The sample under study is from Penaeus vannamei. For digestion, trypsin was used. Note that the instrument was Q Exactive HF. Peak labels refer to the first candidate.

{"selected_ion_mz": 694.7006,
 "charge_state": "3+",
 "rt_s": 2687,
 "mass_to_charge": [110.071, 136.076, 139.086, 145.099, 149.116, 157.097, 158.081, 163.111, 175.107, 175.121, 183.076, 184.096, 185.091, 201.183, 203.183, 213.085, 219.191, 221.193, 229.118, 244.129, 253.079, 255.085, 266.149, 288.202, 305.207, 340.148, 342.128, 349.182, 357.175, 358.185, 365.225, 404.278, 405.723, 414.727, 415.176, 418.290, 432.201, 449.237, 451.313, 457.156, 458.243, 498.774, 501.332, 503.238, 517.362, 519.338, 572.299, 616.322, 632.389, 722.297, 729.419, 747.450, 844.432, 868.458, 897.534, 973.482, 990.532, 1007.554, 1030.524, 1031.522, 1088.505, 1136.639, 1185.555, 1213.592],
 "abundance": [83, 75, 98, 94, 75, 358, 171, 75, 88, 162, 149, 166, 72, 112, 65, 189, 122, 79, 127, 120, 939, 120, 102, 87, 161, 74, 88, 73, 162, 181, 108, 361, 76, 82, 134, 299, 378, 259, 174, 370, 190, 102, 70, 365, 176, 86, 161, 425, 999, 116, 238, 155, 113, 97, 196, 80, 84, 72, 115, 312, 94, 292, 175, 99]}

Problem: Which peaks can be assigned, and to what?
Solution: y1 +R 175.121; y3 +PC(+57.02) 432.201; y4 +A 503.238; y5 +L 616.322; y7 +DI 844.432; y8 +E 973.482; y9 +D 1088.505; y10 +P 1185.555; b1 +(+304.21)-V 404.278; b2 +I 517.362; b3 +D 632.389; b6 +PPA 897.534; y3-NH3 415.176; int. PPA 266.149; int. PDE 342.128; int. PDED 457.156

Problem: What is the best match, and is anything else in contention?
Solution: (+304.21)-VIDPPAPDEDILAPC(+57.02)R
Est. probability: 99%

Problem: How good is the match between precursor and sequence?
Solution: With a calculated m/z of 694.6996, the error comes to +1.4 ppm.